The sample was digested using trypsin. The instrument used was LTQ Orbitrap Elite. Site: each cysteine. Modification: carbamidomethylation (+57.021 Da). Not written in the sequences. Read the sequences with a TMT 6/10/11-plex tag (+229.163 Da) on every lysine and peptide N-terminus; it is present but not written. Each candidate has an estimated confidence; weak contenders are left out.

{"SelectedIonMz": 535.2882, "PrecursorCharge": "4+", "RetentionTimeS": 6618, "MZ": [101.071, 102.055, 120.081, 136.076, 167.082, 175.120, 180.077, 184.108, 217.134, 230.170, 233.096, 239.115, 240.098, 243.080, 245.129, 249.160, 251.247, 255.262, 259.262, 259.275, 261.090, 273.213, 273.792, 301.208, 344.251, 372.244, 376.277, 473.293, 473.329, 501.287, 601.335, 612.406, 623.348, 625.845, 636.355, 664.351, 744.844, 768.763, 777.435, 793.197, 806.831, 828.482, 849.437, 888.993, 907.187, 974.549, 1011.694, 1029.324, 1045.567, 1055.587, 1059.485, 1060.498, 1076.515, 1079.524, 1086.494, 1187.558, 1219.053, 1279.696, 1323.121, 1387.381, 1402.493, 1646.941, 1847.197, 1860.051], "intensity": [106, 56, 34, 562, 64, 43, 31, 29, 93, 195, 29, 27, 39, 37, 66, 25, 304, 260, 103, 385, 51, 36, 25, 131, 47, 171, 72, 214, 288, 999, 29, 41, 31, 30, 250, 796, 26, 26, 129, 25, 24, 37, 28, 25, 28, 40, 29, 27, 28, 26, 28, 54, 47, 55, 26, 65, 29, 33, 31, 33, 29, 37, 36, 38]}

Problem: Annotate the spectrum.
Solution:
y1	376.277
y2	473.329
y6	974.549
b1	301.208
b2	372.244
b3	501.287
b4	664.351
b5	777.435
y3-NH3	612.406
y5-NH3	828.482
a1	273.213
a2	344.251
a3	473.293
a4	636.355
int. ME-CO	233.096
int. ME-H2O	243.080
int. ME	261.090
immonium Q	101.071
immonium E	102.055
immonium Y	136.076
tag ion	230.170

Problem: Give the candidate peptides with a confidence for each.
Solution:
1) AAEYLQQMESERPK	secure

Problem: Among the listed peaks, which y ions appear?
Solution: y1, y2 and y6.